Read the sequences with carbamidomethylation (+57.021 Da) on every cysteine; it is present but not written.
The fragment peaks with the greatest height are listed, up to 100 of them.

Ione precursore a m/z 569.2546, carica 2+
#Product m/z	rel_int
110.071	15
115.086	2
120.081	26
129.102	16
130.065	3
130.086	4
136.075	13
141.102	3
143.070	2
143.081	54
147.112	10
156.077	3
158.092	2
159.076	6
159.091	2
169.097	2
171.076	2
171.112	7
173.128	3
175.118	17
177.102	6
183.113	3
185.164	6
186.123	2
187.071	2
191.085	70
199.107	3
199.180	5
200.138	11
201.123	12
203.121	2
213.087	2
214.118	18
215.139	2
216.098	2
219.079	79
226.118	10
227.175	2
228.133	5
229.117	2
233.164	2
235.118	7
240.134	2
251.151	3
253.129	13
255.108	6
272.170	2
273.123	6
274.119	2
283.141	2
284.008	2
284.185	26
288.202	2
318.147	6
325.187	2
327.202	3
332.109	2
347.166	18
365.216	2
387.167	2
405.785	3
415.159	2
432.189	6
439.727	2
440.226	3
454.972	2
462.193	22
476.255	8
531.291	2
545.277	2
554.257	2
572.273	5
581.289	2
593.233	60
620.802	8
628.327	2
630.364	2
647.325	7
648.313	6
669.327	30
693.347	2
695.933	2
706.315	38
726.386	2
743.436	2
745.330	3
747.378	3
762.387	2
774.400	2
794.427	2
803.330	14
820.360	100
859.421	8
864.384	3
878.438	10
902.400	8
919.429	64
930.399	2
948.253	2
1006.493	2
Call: SMVNLMDRDG
Reliability: confident
Elemental formula: C44H76N14O17S2 | Backbone bonds with an ion: 6 of 9 | Protein: Calpain-1 catalytic subunit (CAPN1, P07384) | Protein's organism: Homo sapiens | Residues the ladder does not order: S1-M2, R8-G10
Ion assignments: 347.166 y(3), 462.193 y(4), 593.233 y(5), 706.315 y(6), 820.360 y(7), 919.429 y(8), 219.079 b(2), 318.147 b(3), 432.189 b(4), 545.277 b(5), 803.330 y(7)-NH3, 902.400 y(8)-NH3, 415.159 b(4)-NH3, 191.085 a(2), 186.123 internal-VN-CO, 200.138 internal-NL-CO, 214.118 internal-VN, 228.133 internal-NL, 327.202 internal-VNL

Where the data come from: Biological source: Homo sapiens. Fragmentation type: HCD.